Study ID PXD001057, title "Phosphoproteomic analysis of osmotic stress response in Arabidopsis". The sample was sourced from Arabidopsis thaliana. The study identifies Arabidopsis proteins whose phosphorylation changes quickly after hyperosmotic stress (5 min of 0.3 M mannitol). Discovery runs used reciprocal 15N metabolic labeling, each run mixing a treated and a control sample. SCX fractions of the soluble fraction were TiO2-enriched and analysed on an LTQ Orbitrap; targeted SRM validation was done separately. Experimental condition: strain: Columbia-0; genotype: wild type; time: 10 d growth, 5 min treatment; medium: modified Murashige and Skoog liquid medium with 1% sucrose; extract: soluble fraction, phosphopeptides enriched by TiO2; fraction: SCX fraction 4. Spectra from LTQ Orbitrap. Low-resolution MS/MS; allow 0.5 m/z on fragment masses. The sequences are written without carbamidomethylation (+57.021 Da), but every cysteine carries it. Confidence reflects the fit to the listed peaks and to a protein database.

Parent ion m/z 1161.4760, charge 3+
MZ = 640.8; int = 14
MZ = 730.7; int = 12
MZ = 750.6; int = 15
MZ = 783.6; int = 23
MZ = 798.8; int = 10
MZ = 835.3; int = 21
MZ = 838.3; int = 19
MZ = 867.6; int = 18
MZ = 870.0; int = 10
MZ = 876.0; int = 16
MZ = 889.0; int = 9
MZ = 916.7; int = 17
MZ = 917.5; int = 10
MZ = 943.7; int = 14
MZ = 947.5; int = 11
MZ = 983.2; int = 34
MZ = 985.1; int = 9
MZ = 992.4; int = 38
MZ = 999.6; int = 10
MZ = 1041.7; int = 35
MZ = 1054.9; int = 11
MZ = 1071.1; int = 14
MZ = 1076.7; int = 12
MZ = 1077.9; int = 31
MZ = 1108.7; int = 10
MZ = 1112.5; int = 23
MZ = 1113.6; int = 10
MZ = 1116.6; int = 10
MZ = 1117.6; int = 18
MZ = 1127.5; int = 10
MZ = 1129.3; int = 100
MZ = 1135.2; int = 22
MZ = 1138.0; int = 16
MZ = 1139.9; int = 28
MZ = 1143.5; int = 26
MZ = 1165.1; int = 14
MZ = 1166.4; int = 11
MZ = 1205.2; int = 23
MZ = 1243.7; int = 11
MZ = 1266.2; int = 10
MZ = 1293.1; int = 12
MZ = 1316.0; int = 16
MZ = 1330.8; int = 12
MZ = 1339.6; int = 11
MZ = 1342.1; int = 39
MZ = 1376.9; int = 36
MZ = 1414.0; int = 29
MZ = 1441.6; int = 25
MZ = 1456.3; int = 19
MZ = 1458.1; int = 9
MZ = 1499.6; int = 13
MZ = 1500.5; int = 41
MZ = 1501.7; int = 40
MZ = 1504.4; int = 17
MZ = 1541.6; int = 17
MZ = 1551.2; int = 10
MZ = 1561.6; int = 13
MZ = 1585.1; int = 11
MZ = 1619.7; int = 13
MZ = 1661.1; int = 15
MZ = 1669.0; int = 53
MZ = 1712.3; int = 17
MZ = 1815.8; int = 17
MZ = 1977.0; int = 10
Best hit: no peptide assigned
Neutral mass: 3481.406 Da